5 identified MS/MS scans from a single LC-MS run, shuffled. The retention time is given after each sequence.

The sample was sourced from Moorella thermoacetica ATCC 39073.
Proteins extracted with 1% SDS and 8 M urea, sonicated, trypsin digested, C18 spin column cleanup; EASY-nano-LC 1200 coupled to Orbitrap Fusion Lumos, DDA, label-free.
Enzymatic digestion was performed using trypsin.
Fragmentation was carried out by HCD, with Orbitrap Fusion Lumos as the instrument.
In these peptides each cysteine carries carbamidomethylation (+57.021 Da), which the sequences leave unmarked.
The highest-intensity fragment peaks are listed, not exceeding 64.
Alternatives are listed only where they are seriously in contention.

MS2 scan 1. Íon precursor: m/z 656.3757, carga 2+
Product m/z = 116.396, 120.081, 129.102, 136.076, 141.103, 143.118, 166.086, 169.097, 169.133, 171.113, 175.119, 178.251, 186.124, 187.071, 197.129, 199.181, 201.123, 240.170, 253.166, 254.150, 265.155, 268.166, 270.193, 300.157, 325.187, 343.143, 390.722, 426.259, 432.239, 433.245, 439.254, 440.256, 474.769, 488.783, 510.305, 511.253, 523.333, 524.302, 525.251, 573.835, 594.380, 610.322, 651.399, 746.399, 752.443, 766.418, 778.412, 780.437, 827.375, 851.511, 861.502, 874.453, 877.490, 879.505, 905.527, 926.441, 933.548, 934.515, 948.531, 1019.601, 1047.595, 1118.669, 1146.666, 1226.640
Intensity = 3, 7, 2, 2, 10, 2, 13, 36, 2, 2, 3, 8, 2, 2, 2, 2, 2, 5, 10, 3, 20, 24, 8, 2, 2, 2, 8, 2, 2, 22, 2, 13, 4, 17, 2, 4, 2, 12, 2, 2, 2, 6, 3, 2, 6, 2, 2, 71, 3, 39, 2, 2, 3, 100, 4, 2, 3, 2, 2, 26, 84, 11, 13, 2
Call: LRPGVAGEVPAVF
Match confidence: high
Assignments:
* 120.081 = imm(F)
* 141.103 = int. PA-CO
* 143.118 = int. VA-CO
* 166.086 = y1
* 169.097 = int. PA
* 169.133 = int. VP-CO
* 171.113 = int. VA
* 187.071 = int. GE
* 197.129 = int. VP
* 253.166 = b2-NH3
* 254.150 = int. PGV
* 265.155 = y2
* 268.166 = int. VPA
* 270.193 = b2
* 325.187 = int. PGVA
* 390.722 = b8++
* 433.245 = y4
* 440.256 = b9++
* 488.783 = b10++
* 511.253 = int. PGVAGE
* 523.333 = b5
* 524.302 = b11++
* 573.835 = b12++
* 651.399 = b7
* 752.443 = a8
* 780.437 = b8
* 851.511 = a9
* 861.502 = b9-H2O
* 879.505 = b9
* 1019.601 = a11
* 1047.595 = b11
* 1118.669 = a12
* 1146.666 = b12
Recorded at 73.7 min

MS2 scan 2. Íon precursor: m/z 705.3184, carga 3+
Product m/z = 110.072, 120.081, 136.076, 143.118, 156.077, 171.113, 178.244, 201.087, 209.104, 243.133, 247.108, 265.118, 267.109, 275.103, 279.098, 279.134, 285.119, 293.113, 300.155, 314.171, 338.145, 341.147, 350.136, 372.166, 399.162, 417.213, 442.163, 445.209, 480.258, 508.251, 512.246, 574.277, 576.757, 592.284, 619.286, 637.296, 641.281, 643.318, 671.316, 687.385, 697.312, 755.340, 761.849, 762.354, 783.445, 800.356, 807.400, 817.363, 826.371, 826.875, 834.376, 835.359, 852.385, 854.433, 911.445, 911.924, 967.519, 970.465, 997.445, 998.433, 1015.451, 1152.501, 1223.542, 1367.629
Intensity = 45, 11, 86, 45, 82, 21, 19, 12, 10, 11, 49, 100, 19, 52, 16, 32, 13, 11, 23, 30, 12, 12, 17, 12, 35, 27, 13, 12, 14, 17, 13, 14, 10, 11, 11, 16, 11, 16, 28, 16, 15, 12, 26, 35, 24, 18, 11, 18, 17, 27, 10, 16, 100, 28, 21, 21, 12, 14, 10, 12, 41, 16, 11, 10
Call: EYGLEGIEAHYPNEINEH
Match confidence: high
Assignments:
* 110.072 = imm(H)
* 136.076 = imm(Y)
* 143.118 = int. GL-CO
* 156.077 = y1
* 171.113 = int. GL
* 201.087 = int. EA
* 209.104 = int. AH
* 243.133 = int. LE
* 265.118 = a2
* 267.109 = y2-H2O
* 275.103 = b2-H2O
* 285.119 = y2
* 293.113 = b2
* 300.155 = int. GLE
* 314.171 = int. IEA
* 338.145 = int. EAH
* 341.147 = int. PNE
* 350.136 = b3
* 372.166 = int. AHY
* 399.162 = y3
* 445.209 = b4-H2O
* 512.246 = y4
* 576.757 = y9++
* 671.316 = b12-H2O++
* 697.312 = int. PNEINE
* 761.849 = y13++
* 762.354 = y13++ isotope
* 817.363 = y14-H2O++
* 826.371 = y14++
* 826.875 = y14++ isotope
* 834.376 = y7-H2O
* 835.359 = y7-NH3
* 852.385 = y7
* 997.445 = y8-H2O
* 1015.451 = y8
* 1152.501 = y9
* 1223.542 = y10
Recorded at 70.2 min

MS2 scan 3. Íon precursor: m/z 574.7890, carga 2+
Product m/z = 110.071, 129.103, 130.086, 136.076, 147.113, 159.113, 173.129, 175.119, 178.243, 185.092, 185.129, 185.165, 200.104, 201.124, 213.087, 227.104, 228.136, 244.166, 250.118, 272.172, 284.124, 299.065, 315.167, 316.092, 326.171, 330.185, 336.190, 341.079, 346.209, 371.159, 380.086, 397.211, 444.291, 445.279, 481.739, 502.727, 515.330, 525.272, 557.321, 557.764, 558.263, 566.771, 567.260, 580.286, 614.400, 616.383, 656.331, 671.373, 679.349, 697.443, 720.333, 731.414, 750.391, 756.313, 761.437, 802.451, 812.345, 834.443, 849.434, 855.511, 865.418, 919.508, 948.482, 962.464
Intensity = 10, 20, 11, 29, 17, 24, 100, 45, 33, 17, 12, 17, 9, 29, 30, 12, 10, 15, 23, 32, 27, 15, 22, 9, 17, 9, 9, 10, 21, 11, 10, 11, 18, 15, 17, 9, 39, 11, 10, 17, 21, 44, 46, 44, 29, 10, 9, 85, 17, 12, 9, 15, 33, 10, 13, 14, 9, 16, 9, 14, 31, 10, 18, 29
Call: SVPDAVYNAGR
Match confidence: high
Assignments:
* 136.076 = imm(Y)
* 159.113 = a2
* 175.119 = y1
* 481.739 = y9++
* 580.286 = y5
* 679.349 = y6
* 750.391 = y7
* 865.418 = y8
* 962.464 = y9
Recorded at 33.4 min

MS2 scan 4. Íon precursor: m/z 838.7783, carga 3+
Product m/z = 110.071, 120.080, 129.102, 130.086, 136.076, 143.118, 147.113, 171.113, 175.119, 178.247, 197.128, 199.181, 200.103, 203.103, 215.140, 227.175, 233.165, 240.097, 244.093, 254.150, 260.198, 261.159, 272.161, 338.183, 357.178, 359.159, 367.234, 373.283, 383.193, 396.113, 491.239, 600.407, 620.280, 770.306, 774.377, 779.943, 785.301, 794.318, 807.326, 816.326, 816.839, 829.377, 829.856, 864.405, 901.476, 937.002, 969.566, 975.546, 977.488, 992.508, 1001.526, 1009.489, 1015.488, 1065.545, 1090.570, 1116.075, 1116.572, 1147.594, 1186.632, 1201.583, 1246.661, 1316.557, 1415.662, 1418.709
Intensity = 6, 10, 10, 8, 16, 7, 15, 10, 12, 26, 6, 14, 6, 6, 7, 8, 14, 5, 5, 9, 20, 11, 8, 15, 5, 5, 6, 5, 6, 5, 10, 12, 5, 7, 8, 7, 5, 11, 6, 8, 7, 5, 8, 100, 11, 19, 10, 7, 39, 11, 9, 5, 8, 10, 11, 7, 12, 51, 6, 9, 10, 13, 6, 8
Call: LGLTEQAQDLENARPYN[+0.9840]NLLLK
Match confidence: fairly high
Assignments:
* 129.102 = y1-H2O
* 130.086 = y1-NH3
* 136.076 = imm(Y)
* 143.118 = a2
* 147.113 = y1
* 171.113 = b2
* 254.150 = int. GLT-H2O
* 260.198 = y2
* 272.161 = int. GLT
* 357.178 = int. QDL
* 359.159 = int. TEQ
* 367.234 = b4-H2O
* 373.283 = y3
* 600.407 = y5
* 779.943 = y13++
* 901.476 = y15++
* 937.002 = y16++
* 975.546 = y8
* 992.508 = y17-NH3++
* 1065.545 = y18++
* 1116.075 = y19++
* 1116.572 = y19++ isotope
Recorded at 87.1 min

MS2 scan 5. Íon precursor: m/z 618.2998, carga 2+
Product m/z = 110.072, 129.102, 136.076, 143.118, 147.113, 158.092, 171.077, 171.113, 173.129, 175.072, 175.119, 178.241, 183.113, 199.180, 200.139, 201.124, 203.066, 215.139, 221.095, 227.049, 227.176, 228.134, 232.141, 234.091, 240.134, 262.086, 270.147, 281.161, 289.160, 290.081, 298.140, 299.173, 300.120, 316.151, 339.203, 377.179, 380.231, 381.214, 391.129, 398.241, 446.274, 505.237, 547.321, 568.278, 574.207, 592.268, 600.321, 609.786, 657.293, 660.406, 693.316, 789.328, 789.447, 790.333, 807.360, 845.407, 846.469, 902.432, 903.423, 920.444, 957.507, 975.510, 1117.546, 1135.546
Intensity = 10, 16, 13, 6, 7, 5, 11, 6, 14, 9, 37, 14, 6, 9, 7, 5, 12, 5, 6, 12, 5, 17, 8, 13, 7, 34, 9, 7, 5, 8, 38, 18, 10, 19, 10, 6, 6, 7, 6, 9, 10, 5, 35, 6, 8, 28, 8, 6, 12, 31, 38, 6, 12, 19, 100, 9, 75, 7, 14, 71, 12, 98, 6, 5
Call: N[+0.9840]SILNTSQSDR
Match confidence: high
Assignments:
* 158.092 = y1-NH3
* 175.072 = a2
* 175.119 = y1
* 203.066 = b2
* 298.140 = b3-H2O
* 316.151 = b3
* 377.179 = y3
* 505.237 = y4
* 592.268 = y5
* 609.786 = prec-NH3++
* 693.316 = y6
* 790.333 = y7-NH3
* 807.360 = y7
* 902.432 = y8-H2O
* 903.423 = y8-NH3
* 920.444 = y8
Recorded at 35.9 min